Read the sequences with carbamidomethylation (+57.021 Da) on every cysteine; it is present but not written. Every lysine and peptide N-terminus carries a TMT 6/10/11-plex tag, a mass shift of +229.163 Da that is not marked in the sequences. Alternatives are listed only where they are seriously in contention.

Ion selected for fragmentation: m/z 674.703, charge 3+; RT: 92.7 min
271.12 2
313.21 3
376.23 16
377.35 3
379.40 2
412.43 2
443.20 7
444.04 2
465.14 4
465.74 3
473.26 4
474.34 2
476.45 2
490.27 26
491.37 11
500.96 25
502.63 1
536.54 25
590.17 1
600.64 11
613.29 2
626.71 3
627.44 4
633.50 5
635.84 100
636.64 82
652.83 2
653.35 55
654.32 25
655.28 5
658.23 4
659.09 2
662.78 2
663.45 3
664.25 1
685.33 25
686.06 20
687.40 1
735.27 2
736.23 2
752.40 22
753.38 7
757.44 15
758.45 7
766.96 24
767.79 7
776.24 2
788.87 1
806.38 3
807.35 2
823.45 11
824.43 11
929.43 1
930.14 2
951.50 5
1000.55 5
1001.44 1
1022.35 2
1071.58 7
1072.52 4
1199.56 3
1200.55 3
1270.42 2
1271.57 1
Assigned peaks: 376.23 is y1 +K | 490.27 is y2 +N | 653.35 is y3 +Y | 752.40 is y4 +V | 823.45 is y5 +A | 951.50 is y6 +Q | 476.45 is y6^2+ | 633.50 is y10^2+ | 658.23 is b4 | 757.44 is b5 +V | 929.43 is b7 +N(+0.98)G | 465.14 is b7^2+ | 1000.55 is b8 +A | 500.96 is b8^2+ | 1071.58 is b9 +A | 536.54 is b9^2+ | 1199.56 is b10 +Q | 600.64 is b10^2+ | 635.84 is b11^2+ +A | 685.33 is b12^2+ +V | 766.96 is b13^2+ +Y | 473.26 is y2-NH3 | 806.38 is y5-NH3 | 626.71 is b11-H2O^2+ | 377.35 is y1 isotope | 474.34 is y2-NH3 isotope | 491.37 is y2 isotope | 654.32 is y3 isotope | 659.09 is b4 isotope | 753.38 is y4 isotope | 758.45 is b5 isotope | 807.35 is y5-NH3 isotope | 1001.44 is b8 isotope | 1072.52 is b9 isotope | 1200.55 is b10 isotope
Leading candidate: ADELVN(+0.98)GAAQAVYNK (95%)
PTMs: deamidation on N6 | Elemental formula: C83[13C]8H146N20[15N]2O29 | Share of listed intensity explained: 73% | Backbone bonds with an ion: 10 of 14 | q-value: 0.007 | Source protein: Phycocyanin, alpha subunit (cpcA, B1X533)

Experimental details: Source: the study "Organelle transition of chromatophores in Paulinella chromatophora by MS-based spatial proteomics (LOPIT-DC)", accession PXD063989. The sample under study is from Paulinella chromatophora. Bead-beating lysis, differential centrifugation into 10 fractions plus lysate; protein aggregation capture with trypsin digestion; TMT 11-plex labelling and pooling; 8 peptide fractions by BioSPE PepFrac tips; Orbitrap Fusion Lumos. The sample: material: cells; channels: 10 differential centrifugation fractions plus whole cell lysate. Proteins were subjected to digestion with trypsin. Acquisition details: instrument Orbitrap Fusion Lumos, fragmentation CID. Fragments were measured at unit resolution, so match them within 0.5 m/z.